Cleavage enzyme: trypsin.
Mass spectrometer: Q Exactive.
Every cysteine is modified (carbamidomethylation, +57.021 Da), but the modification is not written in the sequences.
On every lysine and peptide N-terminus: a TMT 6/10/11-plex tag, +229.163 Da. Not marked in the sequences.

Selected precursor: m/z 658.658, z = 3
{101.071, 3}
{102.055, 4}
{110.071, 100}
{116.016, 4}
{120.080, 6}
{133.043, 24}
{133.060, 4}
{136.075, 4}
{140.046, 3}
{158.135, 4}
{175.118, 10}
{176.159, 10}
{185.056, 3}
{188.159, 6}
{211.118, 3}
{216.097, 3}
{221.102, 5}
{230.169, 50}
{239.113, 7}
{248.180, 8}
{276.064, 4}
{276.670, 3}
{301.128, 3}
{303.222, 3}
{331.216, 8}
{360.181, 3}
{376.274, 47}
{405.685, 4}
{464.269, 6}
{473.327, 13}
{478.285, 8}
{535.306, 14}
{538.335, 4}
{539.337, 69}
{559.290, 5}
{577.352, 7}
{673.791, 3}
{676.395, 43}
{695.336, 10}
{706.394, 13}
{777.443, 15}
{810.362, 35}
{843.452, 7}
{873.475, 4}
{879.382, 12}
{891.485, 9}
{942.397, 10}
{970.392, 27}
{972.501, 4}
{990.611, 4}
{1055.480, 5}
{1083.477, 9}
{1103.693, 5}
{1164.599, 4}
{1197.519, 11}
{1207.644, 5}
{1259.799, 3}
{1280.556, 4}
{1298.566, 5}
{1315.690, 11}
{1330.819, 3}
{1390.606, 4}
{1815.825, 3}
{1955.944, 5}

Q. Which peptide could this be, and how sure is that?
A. TFGCDCLNTHYK
Probability correct: 99%
Lower-ranked matches: -

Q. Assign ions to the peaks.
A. 110.071 imm(H), 120.080 imm(F), 133.043 imm(C(cam)), 136.075 imm(Y), 211.118 internal TH-CO, 216.097 internal NT, 221.102 internal TH-H2O, 230.169 whole tag, 239.113 internal TH, 276.064 internal CD, 301.128 internal HY, 303.222 a(1), 331.216 b(1), 376.274 y(1), 478.285 b(2), 535.306 b(3), 539.337 y(2), 676.395 y(3), 695.336 b(4), 777.443 y(4), 810.362 b(5), 873.475 y(5)-H2O, 891.485 y(5), 942.397 a(6), 970.392 b(6), 1055.480 a(7), 1083.477 b(7), 1164.599 y(7), 1197.519 b(8), 1280.556 b(9)-H2O, 1298.566 b(9)

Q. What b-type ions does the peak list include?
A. b1, b2, b3, b4, b5, b6, b7, b8 and b9.

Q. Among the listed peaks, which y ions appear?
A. y1, y2, y3, y4, y5 and y7.

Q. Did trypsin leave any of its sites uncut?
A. None were missed.